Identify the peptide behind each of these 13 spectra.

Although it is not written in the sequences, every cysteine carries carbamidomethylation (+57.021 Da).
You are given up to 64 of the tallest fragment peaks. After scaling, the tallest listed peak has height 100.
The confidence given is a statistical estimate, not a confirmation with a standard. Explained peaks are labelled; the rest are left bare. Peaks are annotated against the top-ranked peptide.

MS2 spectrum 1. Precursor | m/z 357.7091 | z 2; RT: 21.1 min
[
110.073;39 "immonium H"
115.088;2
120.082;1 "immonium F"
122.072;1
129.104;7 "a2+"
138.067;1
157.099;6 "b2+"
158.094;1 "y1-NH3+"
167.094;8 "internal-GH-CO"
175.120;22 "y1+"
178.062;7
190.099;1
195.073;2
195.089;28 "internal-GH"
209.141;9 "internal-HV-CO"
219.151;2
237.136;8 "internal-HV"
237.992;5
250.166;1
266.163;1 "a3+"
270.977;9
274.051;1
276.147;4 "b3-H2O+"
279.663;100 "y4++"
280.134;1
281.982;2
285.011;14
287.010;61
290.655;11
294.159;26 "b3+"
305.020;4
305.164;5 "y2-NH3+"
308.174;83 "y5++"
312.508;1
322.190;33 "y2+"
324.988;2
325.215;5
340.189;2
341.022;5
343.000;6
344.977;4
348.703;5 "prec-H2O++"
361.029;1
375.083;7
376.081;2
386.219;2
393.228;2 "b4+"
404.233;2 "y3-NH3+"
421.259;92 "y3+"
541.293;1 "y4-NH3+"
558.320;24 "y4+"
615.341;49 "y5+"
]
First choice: VGHVFR
Probability correct: 0.98
Elemental formula: C33H51N11O7
Monoisotopic mass: 713.3973 Da
Intensity explained: 77%
Bond coverage: 5 of 5

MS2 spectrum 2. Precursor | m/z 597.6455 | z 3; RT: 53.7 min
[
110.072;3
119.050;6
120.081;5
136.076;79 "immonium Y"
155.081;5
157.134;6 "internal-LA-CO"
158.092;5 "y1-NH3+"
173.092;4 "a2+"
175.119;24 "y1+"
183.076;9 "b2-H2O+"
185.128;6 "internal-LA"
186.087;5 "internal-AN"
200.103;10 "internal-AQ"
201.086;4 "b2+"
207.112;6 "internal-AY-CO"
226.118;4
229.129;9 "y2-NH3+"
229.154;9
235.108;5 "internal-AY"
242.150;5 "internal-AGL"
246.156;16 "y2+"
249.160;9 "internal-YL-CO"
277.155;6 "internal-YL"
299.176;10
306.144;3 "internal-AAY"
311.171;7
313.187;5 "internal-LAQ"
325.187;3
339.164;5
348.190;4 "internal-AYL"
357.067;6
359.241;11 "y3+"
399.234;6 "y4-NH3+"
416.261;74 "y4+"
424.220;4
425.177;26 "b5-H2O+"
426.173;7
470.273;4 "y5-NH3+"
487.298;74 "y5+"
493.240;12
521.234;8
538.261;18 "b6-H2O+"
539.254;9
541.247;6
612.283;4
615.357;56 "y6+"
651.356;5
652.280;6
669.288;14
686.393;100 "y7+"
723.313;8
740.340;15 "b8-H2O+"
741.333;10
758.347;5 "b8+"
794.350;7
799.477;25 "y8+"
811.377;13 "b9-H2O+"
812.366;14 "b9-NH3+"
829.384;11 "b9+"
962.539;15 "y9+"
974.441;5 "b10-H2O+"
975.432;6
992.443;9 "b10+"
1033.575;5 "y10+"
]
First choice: EAANGLMAAYLAQAGLAR
Probability correct: 0.99
Elemental formula: C77H127N23O24S
Monoisotopic mass: 1789.9145 Da
Intensity explained: 81%
Bond coverage: 11 of 17
Organism: Homo sapiens

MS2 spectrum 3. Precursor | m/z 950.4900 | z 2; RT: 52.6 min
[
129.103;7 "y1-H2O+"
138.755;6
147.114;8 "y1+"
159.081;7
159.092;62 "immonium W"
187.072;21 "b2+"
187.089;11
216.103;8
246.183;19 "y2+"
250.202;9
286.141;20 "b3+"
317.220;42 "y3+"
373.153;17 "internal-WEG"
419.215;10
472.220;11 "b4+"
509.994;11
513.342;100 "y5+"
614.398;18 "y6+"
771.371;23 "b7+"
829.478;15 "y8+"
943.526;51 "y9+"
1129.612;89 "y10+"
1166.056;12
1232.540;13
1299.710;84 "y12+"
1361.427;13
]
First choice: GEVWEGLWNNTTPVAVK
Probability correct: 0.99
Elemental formula: C87H130N22O26
Monoisotopic mass: 1898.9527 Da
Intensity explained: 85%
Bond coverage: 12 of 16
Organism: Homo sapiens

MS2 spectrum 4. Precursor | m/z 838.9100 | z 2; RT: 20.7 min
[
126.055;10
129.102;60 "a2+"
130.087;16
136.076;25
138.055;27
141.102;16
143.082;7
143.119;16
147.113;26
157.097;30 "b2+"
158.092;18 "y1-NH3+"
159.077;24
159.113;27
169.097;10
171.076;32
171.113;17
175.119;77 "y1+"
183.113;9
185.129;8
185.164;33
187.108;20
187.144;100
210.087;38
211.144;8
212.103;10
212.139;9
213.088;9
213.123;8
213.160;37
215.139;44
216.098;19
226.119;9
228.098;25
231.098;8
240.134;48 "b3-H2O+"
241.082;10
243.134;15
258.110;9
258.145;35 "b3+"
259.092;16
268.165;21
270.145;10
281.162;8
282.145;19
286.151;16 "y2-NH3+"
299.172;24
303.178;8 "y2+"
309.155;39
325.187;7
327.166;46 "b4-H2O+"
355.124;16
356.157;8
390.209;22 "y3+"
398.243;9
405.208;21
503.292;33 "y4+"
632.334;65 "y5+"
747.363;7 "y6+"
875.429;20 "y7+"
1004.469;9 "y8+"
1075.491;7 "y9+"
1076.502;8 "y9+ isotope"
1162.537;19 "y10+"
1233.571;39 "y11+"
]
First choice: VGTSVASAEQDELSQR
Probability correct: 0.99
Elemental formula: C67H113N21O29
Monoisotopic mass: 1675.8013 Da
Intensity explained: 39%
Bond coverage: 13 of 15
Organism: Homo sapiens

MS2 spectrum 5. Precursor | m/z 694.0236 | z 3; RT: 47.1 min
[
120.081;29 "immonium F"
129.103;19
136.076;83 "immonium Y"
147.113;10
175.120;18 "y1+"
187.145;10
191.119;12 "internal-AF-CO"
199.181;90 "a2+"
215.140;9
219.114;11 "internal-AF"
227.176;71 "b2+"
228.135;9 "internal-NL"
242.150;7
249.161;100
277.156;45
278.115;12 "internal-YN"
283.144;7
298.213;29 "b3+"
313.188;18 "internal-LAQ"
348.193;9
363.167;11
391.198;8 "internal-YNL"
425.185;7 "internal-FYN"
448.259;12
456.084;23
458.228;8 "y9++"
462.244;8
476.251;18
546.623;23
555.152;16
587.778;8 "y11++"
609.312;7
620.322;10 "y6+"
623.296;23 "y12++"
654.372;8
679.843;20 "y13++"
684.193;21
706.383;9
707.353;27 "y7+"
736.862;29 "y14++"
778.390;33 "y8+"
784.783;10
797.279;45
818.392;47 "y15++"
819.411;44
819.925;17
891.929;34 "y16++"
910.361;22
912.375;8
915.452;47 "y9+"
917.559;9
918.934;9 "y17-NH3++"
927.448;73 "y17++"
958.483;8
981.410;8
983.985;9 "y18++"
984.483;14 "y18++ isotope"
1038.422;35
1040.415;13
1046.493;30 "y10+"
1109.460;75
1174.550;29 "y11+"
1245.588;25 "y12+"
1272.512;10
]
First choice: ILAFYNLAQMHASGTGVMR
Probability correct: 0.99
Elemental formula: C92H146N26O25S2
Monoisotopic mass: 2079.0394 Da
Intensity explained: 56%
Bond coverage: 14 of 18
Organism: Homo sapiens

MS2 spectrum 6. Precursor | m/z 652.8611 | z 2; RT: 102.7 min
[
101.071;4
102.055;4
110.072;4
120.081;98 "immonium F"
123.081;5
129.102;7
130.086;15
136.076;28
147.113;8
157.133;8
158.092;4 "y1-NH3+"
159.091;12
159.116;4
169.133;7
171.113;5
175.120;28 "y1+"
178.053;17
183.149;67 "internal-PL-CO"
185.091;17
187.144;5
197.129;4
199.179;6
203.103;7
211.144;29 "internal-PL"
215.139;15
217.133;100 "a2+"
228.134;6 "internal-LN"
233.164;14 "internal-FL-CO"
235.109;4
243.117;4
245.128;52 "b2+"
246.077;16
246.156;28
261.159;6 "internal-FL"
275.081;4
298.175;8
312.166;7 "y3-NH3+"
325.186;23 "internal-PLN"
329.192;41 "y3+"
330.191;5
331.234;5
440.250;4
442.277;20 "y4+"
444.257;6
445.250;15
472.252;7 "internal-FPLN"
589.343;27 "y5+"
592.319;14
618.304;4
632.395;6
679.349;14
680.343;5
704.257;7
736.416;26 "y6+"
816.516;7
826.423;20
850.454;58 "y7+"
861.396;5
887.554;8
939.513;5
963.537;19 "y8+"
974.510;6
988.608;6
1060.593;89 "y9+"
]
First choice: PFPLNFFLPGR
Probability correct: 0.99
Elemental formula: C66H93N15O13
Monoisotopic mass: 1303.7077 Da
Intensity explained: 65%
Bond coverage: 8 of 10
Organism: Homo sapiens

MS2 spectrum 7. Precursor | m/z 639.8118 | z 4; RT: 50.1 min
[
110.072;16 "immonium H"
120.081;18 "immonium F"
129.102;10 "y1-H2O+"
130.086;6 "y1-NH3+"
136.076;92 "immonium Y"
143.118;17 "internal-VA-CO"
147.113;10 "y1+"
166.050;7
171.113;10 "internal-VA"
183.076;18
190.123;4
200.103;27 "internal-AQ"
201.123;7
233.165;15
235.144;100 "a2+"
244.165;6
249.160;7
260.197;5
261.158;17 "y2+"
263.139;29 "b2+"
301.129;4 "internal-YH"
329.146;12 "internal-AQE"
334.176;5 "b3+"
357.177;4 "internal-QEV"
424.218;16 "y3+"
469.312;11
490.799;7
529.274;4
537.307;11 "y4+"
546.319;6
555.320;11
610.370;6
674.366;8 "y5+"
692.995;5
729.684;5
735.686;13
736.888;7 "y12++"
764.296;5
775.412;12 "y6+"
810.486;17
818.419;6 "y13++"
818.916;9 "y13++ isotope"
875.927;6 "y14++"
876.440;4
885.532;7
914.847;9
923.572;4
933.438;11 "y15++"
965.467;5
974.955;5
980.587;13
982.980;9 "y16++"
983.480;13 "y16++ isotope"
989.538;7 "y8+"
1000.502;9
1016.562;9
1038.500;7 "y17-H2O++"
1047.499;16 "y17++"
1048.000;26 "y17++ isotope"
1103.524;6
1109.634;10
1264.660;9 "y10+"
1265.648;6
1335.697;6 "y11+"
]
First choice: YVAQEVDDYHAFQTLTHIYNK picked at isotope +1
Probability correct: 0.90
Elemental formula: C117H167N29O36
Monoisotopic mass: 2554.2129 Da
Intensity explained: 69%
Bond coverage: 17 of 20
Organism: Homo sapiens

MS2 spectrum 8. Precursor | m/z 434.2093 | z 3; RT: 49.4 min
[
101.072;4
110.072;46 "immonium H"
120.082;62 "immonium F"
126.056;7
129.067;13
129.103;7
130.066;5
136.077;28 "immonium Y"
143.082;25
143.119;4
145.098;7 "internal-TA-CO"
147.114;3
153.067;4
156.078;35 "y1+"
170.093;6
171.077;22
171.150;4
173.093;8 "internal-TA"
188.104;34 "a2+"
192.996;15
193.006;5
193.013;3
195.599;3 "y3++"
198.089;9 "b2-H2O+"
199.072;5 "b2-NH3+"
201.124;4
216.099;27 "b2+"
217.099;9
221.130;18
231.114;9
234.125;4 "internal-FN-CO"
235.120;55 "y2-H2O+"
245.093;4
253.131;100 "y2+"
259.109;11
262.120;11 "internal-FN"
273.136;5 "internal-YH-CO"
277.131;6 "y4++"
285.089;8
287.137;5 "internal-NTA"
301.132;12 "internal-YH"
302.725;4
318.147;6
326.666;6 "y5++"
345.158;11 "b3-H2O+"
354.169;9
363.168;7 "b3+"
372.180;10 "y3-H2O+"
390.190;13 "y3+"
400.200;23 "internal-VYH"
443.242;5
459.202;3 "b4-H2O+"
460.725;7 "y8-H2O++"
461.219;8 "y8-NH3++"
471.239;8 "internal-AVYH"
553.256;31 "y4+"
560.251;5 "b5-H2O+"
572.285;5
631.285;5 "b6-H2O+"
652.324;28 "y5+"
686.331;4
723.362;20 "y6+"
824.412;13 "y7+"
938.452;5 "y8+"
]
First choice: NTFNTAVYHPH
Probability correct: 0.99
Elemental formula: C59H81N17O17
Monoisotopic mass: 1299.5996 Da
Intensity explained: 75%
Bond coverage: 9 of 10
Organism: Homo sapiens

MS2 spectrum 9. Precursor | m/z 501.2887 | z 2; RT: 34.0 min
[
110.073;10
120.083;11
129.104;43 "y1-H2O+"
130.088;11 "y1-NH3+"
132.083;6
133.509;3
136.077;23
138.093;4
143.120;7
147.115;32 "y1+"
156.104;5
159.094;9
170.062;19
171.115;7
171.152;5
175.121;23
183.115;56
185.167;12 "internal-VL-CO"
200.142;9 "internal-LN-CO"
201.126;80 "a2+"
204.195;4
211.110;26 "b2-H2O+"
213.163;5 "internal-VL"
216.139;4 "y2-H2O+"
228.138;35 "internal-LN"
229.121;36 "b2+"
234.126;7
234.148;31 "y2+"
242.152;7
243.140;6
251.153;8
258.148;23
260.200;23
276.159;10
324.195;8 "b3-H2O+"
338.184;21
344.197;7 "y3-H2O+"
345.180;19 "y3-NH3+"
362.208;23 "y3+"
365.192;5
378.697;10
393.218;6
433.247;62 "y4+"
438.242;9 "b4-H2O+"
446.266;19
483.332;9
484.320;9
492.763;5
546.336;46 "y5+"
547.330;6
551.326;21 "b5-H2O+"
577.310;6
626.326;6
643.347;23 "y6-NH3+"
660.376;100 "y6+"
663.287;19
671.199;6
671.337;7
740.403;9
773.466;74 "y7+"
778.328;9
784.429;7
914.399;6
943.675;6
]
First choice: EVLNLAQSK
Probability correct: 0.99
Elemental formula: C43H76N12O15
Monoisotopic mass: 1000.5553 Da
Intensity explained: 62%
Bond coverage: 7 of 8
Organism: Homo sapiens

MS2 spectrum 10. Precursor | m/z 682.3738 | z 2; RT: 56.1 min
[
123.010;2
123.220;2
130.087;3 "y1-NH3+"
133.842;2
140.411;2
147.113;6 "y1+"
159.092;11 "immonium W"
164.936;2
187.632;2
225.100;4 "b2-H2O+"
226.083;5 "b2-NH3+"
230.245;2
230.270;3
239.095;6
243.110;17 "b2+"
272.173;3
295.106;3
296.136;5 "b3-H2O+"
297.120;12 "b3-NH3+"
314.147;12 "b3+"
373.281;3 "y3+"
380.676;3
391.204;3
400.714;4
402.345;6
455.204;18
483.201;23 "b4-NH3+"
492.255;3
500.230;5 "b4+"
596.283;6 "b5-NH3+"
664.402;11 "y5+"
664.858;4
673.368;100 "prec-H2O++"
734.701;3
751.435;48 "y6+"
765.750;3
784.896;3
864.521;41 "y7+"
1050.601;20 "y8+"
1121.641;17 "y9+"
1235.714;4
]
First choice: QNAWLSYQLLK
Probability correct: 0.99
Elemental formula: C64H98N16O17
Monoisotopic mass: 1362.7296 Da
Intensity explained: 81%
Bond coverage: 7 of 10

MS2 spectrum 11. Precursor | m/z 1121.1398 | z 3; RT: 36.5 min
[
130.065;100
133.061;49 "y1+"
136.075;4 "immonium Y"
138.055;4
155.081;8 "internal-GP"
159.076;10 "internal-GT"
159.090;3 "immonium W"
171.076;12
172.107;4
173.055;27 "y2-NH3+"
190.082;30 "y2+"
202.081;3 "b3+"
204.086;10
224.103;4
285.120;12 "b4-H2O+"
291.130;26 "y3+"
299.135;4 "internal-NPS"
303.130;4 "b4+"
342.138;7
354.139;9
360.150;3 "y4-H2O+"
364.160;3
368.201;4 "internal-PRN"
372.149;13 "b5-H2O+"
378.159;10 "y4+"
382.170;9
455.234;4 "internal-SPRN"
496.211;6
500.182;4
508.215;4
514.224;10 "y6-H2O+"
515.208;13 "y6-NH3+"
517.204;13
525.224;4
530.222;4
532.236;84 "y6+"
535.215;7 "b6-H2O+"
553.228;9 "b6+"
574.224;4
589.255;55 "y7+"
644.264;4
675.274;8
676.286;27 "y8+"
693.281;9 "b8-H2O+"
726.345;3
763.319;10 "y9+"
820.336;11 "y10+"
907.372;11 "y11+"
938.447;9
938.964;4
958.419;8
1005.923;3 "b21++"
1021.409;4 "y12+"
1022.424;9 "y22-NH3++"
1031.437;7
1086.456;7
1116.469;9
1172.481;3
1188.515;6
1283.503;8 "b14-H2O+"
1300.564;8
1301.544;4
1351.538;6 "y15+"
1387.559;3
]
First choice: GGSTSYGTGSETESPRNPSSAGSWNSGSSGPGSTGN
Probability correct: 0.90
Elemental formula: C133H201N43O60
Monoisotopic mass: 3360.3999 Da
Intensity explained: 64%
Bond coverage: 15 of 35
Organism: Homo sapiens

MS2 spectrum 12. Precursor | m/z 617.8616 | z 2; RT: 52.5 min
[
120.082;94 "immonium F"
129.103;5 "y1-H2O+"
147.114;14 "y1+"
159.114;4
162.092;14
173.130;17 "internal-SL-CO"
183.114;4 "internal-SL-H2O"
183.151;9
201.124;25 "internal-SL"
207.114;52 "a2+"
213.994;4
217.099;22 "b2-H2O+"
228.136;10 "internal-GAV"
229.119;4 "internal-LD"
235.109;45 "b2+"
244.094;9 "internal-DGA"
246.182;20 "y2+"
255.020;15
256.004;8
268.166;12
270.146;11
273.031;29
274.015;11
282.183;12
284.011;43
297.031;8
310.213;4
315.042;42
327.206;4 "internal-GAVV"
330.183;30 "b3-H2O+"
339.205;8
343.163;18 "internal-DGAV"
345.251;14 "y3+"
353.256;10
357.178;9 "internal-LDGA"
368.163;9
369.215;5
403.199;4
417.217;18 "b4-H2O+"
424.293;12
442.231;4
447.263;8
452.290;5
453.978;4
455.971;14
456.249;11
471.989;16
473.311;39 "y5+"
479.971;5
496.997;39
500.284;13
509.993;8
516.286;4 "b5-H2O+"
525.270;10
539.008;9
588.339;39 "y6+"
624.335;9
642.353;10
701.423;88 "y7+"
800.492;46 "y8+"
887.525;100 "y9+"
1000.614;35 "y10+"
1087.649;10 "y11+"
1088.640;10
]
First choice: FSLSVLDGAVVK
Probability correct: 0.99
Elemental formula: C57H95N13O17
Monoisotopic mass: 1233.6969 Da
Intensity explained: 63%
Bond coverage: 10 of 11
Organism: Homo sapiens

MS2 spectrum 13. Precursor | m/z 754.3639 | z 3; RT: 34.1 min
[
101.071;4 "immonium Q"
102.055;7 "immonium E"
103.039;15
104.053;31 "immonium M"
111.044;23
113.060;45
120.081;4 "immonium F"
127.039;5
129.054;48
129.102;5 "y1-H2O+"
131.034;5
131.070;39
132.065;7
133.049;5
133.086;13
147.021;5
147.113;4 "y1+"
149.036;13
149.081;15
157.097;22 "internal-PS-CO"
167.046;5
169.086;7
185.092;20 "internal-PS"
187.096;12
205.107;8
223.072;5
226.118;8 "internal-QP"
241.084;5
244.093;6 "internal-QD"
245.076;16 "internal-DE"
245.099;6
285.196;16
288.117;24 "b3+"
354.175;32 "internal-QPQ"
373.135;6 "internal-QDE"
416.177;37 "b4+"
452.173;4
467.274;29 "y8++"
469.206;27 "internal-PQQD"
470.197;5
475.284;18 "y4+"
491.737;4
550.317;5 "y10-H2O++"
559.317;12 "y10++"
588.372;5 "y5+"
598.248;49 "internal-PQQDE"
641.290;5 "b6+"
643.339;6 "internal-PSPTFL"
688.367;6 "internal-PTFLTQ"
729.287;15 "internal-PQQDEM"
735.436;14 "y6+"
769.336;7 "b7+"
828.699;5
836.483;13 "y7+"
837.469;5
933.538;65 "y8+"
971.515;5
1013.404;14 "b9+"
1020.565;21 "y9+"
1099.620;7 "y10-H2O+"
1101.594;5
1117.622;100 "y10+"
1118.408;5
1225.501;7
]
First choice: GTQ(+0.98)QPQQDEMPSPTFLTQVK
Probability correct: 0.95
Elemental formula: C97H153N25O35S
Monoisotopic mass: 2260.0682 Da
Intensity explained: 65%
Bond coverage: 13 of 19
Organism: Homo sapiens

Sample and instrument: Organism: Homo sapiens. The data were collected using HCD fragmentation.